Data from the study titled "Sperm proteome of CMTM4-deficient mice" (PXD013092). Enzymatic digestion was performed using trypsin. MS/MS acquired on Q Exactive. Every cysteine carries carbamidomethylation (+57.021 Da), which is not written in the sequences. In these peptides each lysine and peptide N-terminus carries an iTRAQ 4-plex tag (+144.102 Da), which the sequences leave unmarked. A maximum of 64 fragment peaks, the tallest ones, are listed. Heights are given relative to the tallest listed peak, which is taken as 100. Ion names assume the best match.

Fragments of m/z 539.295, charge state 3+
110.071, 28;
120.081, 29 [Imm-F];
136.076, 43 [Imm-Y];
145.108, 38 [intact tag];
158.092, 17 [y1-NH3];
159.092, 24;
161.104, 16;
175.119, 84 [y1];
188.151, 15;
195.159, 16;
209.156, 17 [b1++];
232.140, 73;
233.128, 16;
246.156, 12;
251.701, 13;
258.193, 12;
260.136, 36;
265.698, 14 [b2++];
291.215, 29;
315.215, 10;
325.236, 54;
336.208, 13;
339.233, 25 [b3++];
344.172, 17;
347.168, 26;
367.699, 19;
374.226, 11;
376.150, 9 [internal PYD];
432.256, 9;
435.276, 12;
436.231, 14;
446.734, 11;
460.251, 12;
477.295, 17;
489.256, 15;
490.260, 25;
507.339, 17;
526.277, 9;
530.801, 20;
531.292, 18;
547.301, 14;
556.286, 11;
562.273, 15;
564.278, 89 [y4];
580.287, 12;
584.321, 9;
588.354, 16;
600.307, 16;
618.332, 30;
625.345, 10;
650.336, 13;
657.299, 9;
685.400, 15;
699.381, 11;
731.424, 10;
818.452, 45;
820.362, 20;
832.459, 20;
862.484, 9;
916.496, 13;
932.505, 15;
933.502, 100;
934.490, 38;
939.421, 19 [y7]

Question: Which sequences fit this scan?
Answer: KLFPYDPYER
Estimated probability: 0.99
Competing matches: none found

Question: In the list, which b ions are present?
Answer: b1, b2 and b3.